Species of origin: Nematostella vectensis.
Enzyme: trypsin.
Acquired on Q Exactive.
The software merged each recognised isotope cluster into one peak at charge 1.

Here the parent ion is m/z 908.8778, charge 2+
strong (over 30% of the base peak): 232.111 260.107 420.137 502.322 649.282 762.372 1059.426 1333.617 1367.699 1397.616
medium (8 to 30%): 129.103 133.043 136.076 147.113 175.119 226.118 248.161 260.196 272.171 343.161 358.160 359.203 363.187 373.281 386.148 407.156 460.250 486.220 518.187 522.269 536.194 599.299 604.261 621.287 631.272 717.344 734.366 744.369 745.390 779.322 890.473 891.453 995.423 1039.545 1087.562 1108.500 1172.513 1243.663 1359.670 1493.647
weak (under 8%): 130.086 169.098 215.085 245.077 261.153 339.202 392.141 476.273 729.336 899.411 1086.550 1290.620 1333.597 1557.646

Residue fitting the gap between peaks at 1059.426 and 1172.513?
The gap is 113.087, which matches leucine or isoleucine (L/I), residue mass 113.084.

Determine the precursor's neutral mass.
1815.741 Da = 2 × (m/z − 1.00728).

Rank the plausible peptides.
C(cam)VC(cam)PQIC(cam)TM(ox)EYSPR 99%

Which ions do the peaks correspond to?
133.043 (a1), 136.076 (immonium Y), 175.119 (y1), 232.111 (a2), 260.107 (b2), 272.171 (y2), 339.202 (PQI internal), 359.203 (y3), 386.148 (C(cam)PQ internal), 392.141 (a3), 420.137 (b3), 522.269 (y4), 779.322 (y12++), 995.423 (y8-CH4SO), 1059.426 (y8), 1172.513 (y9), 1333.617 (y11-CH4SO), 1397.616 (y11), 1493.647 (y12-CH4SO), 1557.646 (y12)